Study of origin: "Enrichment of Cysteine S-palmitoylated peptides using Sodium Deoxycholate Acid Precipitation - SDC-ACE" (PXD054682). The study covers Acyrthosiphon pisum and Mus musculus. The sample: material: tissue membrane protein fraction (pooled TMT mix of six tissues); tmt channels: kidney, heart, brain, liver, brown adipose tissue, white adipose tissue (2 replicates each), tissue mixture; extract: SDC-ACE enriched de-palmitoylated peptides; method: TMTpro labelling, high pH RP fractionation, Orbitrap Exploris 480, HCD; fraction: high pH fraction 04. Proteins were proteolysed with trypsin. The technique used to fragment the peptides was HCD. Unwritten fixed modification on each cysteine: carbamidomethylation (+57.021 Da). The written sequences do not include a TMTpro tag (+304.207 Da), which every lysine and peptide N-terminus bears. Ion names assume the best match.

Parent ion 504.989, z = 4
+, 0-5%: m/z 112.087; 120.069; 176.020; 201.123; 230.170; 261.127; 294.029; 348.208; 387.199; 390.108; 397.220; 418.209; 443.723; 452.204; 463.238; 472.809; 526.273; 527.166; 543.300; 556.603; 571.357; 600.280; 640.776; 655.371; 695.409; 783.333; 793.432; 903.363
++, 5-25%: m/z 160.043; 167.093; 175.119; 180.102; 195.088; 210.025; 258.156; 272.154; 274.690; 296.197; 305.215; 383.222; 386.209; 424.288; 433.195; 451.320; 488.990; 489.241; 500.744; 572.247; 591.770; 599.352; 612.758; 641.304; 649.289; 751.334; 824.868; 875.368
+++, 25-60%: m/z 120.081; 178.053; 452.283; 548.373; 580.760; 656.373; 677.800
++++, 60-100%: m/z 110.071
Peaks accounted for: 175.119 = y1 +R; 418.209 = y6(2+); 612.758 = y9(2+) +CND; 783.333 = y12(2+) +FGH; 452.283 = b1 +F; 599.352 = b2 +F; 656.373 = b3 +G; 793.432 = b4 +H; 397.220 = b4(2+); 591.770 = b7(2+) +CND; 258.156 = y2-CH4SO; 387.199 = y3-CH4SO; 543.300 = y4-CH4SO; 386.209 = y6-CH4SO(2+); 580.760 = y9-CH4SO(2+); 751.334 = y12-CH4SO(2+); 424.288 = a1; 571.357 = a2; 488.990 = precursor-CH4SO(4+); 390.108 = int(CND); 527.166 = int(HCND); 110.071 = immonium H; 112.087 = immonium R-NH3; 120.081 = immonium F; 305.215 = cleaved tag; 489.241 = precursor-CH4SO(4+)+i
Best hit: FFGHCNDLDREM[Oxidation]R - 0.99
Calculated monoisotopic mass: 2015.9267 Da | Share of listed intensity explained: 60% | Bond coverage: 6 of 12 | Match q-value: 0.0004 | Protein match: COX assembly mitochondrial protein 2 homolog (Cmc2, Q8K199) | Position in protein: 33-45 | Taxon: Mus musculus